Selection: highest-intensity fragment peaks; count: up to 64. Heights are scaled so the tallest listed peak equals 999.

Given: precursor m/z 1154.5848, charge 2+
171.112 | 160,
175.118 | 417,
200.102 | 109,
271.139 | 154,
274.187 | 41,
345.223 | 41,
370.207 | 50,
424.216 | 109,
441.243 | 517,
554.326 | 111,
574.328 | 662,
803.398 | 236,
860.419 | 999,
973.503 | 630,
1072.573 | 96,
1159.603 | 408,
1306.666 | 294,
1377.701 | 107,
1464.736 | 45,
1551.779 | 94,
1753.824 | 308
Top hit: VAKALSEGDMFSVIGGGDSAAAVR, strong, 90%
Modified residues: none
Calculated mass: 2307.1529 Da
Precursor neutral mass: 2307.155 Da
What each peak is: 860.419: y10, 574.328: y6, 973.503: y11, 175.118: y1, 1159.603: y13, 1306.666: y14, 803.398: y9, 171.112: b2, 1072.573: y12, 274.187: y2, 345.223: y3

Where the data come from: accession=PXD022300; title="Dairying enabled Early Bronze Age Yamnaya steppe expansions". Calculus decalcified in EDTA; proteins digested with trypsin by filter-aided sample preparation or SP3; C18 StageTip cleanup; nanoLC-MS/MS on a C18 HSS T3 column, data-dependent HCD on a Q Exactive HF or a Q Exactive. Experimental condition: organism: Homo sapiens; material: dental calculus (ancient). Digestion of the proteins employed trypsin. The instrument used was Q Exactive HF.